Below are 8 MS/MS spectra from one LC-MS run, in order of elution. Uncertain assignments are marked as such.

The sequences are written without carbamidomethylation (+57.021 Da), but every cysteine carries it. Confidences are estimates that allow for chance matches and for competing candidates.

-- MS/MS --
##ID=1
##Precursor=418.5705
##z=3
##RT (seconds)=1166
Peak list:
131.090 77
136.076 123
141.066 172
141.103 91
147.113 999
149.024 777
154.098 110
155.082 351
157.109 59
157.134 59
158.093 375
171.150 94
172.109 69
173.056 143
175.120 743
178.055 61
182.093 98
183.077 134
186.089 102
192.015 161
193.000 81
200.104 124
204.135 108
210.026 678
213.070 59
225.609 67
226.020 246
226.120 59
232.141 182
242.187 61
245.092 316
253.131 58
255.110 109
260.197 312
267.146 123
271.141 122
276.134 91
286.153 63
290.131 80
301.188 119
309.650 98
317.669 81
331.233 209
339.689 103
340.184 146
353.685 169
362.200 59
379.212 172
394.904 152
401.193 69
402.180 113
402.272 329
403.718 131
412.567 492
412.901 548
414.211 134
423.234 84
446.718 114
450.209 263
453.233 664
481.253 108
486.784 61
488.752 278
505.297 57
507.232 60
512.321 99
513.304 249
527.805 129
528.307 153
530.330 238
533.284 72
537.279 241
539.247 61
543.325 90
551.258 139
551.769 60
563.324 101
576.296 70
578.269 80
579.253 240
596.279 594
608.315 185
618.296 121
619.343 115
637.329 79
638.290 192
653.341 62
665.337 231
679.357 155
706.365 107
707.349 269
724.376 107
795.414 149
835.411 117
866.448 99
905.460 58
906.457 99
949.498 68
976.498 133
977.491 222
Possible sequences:
- QAE[-18.0106]REKQAAIK (80%)
- QAERE[-18.0106]KQAAIK (5%)
Taxon: Chlamydomonas reinhardtii
Neutral mass: 1252.690 Da
Annotation (top candidate): 147.113 is y1+, 260.197 is y2+, 331.233 is y3+, 402.272 is y4+, 530.330 is y5+, 527.805 is y9++, 563.324 is y10++, 200.104 is b2+, 596.279 is b5+, 724.376 is b6+, 242.187 is y2-H2O+, 513.304 is y5-NH3+, 182.093 is b2-H2O+, 183.077 is b2-NH3+, 450.209 is b4-NH3+, 225.609 is b4-NH3++, 578.269 is b5-H2O+, 579.253 is b5-NH3+, 290.131 is b5-NH3++, 706.365 is b6-H2O+, 707.349 is b6-NH3+, 353.685 is b6-H2O++, 835.411 is b7-NH3+, 905.460 is b8-H2O+, 453.233 is b8-H2O++, 976.498 is b9-H2O+, 977.491 is b9-NH3+, 488.752 is b9-H2O++, 172.109 is a2+, 412.567 is prec-H2O+++, 271.141 is internal QAA, 286.153 is internal RE, 412.901 is prec-H2O+++ iso1, 528.307 is y9++ iso1

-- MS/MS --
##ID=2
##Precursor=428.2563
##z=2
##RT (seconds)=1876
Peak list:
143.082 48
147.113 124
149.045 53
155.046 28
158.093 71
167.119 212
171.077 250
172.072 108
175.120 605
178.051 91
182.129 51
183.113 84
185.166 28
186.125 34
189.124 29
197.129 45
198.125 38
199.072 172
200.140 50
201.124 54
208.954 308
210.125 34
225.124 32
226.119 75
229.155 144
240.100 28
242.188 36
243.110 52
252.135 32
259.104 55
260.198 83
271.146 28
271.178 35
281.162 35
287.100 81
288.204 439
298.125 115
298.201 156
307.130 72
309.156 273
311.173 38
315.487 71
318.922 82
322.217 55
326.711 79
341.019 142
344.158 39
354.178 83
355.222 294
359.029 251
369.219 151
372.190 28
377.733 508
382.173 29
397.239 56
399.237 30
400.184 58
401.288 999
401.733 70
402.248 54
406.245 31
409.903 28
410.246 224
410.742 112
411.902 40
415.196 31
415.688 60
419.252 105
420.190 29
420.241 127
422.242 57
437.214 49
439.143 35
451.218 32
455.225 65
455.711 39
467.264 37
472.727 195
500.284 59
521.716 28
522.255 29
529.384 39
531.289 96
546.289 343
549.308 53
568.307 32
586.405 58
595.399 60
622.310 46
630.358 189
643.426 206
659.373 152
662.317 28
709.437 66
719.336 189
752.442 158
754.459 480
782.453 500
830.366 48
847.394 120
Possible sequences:
- TE[-18.0106]GGKIIR (90%)
Elemental formula: C37H66N12O11
Mass error: +0.8 ppm
Explained intensity: 34%
Bond coverage: 7 of 7
Taxon: Chlamydomonas reinhardtii
Neutral mass: 854.498 Da
Annotation: 175.120 is y1+, 288.204 is y2+, 401.288 is y3+, 529.384 is y4+, 586.405 is y5+, 643.426 is y6+, 322.217 is y6++, 754.459 is y7+, 377.733 is y7++, 455.225 is b5+, 568.307 is b6+, 158.093 is y1-NH3+, 271.178 is y2-NH3+, 369.219 is y7-NH3++, 437.214 is b5-H2O+, 419.252 is prec-H2O++, 354.178 is internal E[-18.0106]GGK

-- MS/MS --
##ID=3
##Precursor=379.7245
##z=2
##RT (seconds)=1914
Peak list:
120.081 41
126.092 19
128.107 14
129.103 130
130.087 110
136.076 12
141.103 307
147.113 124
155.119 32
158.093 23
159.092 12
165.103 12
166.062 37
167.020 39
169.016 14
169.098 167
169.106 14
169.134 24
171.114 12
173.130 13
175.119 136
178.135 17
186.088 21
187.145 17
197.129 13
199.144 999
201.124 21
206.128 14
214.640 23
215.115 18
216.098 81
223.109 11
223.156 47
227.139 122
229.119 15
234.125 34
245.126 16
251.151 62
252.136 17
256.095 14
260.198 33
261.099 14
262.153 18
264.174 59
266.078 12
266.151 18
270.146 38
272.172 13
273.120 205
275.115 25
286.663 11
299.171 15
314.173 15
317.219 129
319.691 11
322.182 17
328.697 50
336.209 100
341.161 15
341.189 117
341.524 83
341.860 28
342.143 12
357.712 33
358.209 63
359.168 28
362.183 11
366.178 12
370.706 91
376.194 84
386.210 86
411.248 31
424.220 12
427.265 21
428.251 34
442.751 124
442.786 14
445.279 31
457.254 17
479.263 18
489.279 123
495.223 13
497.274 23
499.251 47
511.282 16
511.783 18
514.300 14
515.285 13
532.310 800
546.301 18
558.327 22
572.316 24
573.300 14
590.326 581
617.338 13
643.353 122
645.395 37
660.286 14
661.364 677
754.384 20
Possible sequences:
- [+26.0157]-SLSQGLK (80%)
Neutral mass: 757.434 Da
Annotation: 147.113 is y1+, 260.198 is y2+, 317.219 is y3+, 445.279 is y4+, 532.310 is y5+, 645.395 is y6+, 227.139 is b2+, 314.173 is b3+, 499.251 is b5+, 129.103 is y1-H2O+, 130.087 is y1-NH3+, 427.265 is y4-H2O+, 428.251 is y4-NH3+, 514.300 is y5-H2O+, 515.285 is y5-NH3+, 424.220 is b4-H2O+, 199.144 is a2+, 273.120 is internal SQG, 299.171 is internal QGL

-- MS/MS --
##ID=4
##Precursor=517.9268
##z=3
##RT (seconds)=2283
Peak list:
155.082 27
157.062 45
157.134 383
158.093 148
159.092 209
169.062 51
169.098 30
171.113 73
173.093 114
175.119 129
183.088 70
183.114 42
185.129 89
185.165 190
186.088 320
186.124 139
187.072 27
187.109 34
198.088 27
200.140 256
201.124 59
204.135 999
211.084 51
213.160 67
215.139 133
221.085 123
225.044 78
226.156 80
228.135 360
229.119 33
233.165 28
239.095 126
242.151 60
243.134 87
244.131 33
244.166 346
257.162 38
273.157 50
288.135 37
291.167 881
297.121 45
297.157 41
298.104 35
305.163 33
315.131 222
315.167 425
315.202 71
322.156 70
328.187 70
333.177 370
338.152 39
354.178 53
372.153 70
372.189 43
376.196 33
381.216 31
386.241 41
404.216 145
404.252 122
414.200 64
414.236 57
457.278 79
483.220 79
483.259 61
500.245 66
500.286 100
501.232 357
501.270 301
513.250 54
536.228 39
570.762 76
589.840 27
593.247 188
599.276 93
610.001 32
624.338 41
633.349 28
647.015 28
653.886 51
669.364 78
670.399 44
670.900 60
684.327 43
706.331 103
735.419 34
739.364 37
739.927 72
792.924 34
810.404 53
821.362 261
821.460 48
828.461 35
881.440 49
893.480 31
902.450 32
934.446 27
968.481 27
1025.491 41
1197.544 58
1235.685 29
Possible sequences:
- AIGLGN[+0.9840]GSAADKDAYK (90%)
Elemental formula: C66H106N18O25
Mass error: +0.6 ppm
Explained intensity: 10%
Bond coverage: 11 of 15
Neutral mass: 1550.759 Da
Annotation: 381.216 is y3+, 624.338 is y5+, 739.364 is y6+, 810.404 is y7+, 881.440 is y8+, 968.481 is y9+, 1025.491 is y10+, 513.250 is y10++, 570.762 is y11++, 1197.544 is y12+, 599.276 is y12++, 684.327 is y14++, 185.129 is b2+, 242.151 is b3+, 157.134 is a2+

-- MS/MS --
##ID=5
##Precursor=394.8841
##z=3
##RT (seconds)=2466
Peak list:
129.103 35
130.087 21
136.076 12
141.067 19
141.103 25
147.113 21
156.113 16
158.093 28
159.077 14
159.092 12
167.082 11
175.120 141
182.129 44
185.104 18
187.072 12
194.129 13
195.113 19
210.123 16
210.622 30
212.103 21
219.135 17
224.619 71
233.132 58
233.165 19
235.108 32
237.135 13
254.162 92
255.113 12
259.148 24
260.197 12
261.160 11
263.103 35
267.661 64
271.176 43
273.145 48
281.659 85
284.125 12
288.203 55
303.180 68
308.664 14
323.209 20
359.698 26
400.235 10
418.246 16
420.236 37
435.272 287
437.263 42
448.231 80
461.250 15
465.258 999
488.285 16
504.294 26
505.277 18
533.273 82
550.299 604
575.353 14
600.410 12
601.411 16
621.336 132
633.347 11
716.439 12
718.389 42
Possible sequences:
- PRPNPADFLR (99%)
Elemental formula: C53H83N17O14
Mass error: -0.1 ppm
Explained intensity: 79%
Bond coverage: 7 of 9
Taxon: Chlamydomonas reinhardtii
Neutral mass: 1181.630 Da
Annotation: 175.120 is y1+, 288.203 is y2+, 435.272 is y3+, 550.299 is y4+, 621.336 is y5+, 718.389 is y6+, 359.698 is y6++, 254.162 is b2+, 465.258 is b4+, 233.132 is b4++, 281.659 is b5++, 633.347 is b6+, 158.093 is y1-NH3+, 271.176 is y2-NH3+, 418.246 is y3-NH3+, 533.273 is y4-NH3+, 237.135 is b2-NH3+, 224.619 is b4-NH3++, 273.145 is b5-NH3++, 308.664 is b6-NH3++, 437.263 is a4+, 159.077 is internal AD-CO, 187.072 is internal AD, 212.103 is internal PN, 233.165 is internal FL-CO, 235.108 is internal DF-CO, 261.160 is internal FL, 263.103 is internal DF, 284.125 is internal PAD

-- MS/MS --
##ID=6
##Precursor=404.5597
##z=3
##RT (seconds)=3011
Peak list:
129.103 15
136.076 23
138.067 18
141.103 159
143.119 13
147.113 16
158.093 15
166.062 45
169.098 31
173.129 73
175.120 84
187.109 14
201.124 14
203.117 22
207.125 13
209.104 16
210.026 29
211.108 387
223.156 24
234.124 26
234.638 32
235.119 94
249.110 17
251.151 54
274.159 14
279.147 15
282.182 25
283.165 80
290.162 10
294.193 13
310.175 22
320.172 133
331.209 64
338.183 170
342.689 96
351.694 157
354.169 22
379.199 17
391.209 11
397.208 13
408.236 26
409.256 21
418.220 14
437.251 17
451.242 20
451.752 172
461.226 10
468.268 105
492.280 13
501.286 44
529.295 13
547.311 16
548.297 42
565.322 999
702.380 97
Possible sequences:
- ID[-18.0106]VSLHPHGVR (90%)
Elemental formula: C54H86N18O14
Mass error: +0.1 ppm
Explained intensity: 83%
Bond coverage: 8 of 10
Taxon: Chlamydomonas reinhardtii
Neutral mass: 1210.657 Da
Annotation: 175.120 is y1+, 331.209 is y3+, 468.268 is y4+, 234.638 is y4++, 565.322 is y5+, 283.165 is y5++, 702.380 is y6+, 351.694 is y6++, 408.236 is y7++, 451.752 is y8++, 501.286 is y9++, 211.108 is b2+, 310.175 is b3+, 397.208 is b4+, 158.093 is y1-NH3+, 451.242 is y4-NH3+, 548.297 is y5-NH3+, 379.199 is b4-H2O+, 492.280 is b5-H2O+, 282.182 is a3+, 169.098 is internal VS-H2O, 173.129 is internal SL-CO, 187.109 is internal VS, 201.124 is internal SL, 207.125 is internal HP-CO, 223.156 is internal LH-CO, 235.119 is internal HP, 251.151 is internal LH, 320.172 is internal SLH-H2O, 338.183 is internal SLH, 391.209 is internal PHGV, 437.251 is internal VSLH

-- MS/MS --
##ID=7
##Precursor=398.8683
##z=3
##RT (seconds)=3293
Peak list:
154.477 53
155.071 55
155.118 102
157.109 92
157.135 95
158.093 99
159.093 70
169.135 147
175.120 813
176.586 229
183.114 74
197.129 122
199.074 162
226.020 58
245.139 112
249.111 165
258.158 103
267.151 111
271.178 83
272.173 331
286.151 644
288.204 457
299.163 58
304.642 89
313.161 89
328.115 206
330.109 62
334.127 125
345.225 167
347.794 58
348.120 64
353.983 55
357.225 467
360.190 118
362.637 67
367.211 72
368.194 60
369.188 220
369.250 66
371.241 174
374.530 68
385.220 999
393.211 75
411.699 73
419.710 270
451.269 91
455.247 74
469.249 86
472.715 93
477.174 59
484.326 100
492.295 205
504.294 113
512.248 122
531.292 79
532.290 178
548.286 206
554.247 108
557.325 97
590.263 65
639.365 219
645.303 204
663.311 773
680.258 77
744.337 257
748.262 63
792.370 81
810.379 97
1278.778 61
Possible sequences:
- REVFDD[-18.0106]YLR (80%)
- REVFD[-18.0106]DYLR (5%)
Taxon: Chlamydomonas reinhardtii
Neutral mass: 1193.583 Da
Annotation (top candidate): 175.120 is y1+, 288.204 is y2+, 451.269 is y3+, 548.286 is y4+, 663.311 is y5+, 810.379 is y6+, 286.151 is b2+, 385.220 is b3+, 532.290 is b4+, 744.337 is b6+, 157.109 is y1-H2O+, 158.093 is y1-NH3+, 271.178 is y2-NH3+, 645.303 is y5-H2O+, 792.370 is y6-H2O+, 367.211 is b3-H2O+, 368.194 is b3-NH3+, 258.158 is a2+, 357.225 is a3+, 504.294 is a4+

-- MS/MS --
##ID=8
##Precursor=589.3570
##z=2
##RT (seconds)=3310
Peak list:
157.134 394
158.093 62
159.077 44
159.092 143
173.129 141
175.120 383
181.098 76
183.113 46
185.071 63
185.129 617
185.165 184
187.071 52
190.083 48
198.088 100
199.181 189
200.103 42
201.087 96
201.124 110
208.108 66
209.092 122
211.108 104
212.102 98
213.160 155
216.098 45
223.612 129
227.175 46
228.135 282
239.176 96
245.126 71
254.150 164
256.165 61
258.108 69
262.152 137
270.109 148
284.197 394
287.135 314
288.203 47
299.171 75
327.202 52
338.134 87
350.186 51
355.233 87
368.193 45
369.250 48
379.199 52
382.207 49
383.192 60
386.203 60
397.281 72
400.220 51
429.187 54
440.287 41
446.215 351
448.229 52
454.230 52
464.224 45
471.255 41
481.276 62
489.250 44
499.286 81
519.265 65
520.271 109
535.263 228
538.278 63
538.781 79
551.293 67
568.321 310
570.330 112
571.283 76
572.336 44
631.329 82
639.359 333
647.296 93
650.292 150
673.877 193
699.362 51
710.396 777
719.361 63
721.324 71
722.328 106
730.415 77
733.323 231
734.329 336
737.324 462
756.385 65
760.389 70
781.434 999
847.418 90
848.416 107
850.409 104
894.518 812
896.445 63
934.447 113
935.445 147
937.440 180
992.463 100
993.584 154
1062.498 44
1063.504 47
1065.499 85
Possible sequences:
- ALVLAAAPKD[-18.0106]AR (60%)
Neutral mass: 1176.699 Da
Annotation: 175.120 is y1+, 568.321 is y5+, 639.359 is y6+, 710.396 is y7+, 781.434 is y8+, 894.518 is y9+, 993.584 is y10+, 185.129 is b2+, 284.197 is b3+, 397.281 is b4+, 158.093 is y1-NH3+, 551.293 is y5-NH3+, 157.134 is a2+, 256.165 is internal LAA, 327.202 is internal LAAA, 355.233 is internal VLAA

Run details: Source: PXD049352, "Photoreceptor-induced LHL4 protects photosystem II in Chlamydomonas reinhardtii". Sample species: Chlamydomonas reinhardtii. Mildly lysed cells crosslinked with DMTMM, thylakoids purified and separated by BN-PAGE; LHL4 bands excised, re-crosslinked, in-gel digested; 180 min LC gradient, Orbitrap Exploris 480, stepped HCD, charge 3-8. Digestion enzyme: trypsin. Measured on Orbitrap Exploris 480.